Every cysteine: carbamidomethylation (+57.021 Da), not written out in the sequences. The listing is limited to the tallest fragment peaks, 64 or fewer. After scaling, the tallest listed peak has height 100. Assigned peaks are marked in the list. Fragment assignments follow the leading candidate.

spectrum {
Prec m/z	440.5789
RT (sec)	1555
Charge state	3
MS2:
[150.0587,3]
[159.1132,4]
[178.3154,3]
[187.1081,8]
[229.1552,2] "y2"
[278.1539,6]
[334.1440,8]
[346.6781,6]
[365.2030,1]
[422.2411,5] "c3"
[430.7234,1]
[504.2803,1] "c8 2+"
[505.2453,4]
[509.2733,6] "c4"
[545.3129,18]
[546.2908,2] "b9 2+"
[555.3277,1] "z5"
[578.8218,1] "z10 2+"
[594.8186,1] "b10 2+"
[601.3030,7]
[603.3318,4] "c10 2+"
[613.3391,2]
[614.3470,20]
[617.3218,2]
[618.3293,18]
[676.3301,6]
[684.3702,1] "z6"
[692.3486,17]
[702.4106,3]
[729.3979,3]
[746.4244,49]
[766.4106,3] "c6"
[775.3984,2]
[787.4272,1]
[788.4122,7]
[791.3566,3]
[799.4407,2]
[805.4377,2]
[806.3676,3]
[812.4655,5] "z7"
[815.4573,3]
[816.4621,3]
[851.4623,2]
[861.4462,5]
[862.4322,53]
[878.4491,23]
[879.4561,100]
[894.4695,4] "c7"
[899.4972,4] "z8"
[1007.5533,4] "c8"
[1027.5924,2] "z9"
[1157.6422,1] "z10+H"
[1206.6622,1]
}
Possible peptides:
1) FEKSKEQLTPL (confidence 90%)
Modified residues: none
Formula: C60H98N14O19
Mass error: +1.2 ppm
Bonds covered: 10 of 10
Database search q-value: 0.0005
Neutral mass: 1318.715 Da
Order taken from the database: none

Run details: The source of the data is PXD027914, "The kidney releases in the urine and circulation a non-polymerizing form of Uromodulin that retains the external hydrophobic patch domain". Taxon: Homo sapiens. Sample details: method: Orbitrap Fusion Lumos, chymotrypsin digest, EThcD. Enzyme: chymotrypsin. The fragments were produced by EThcD.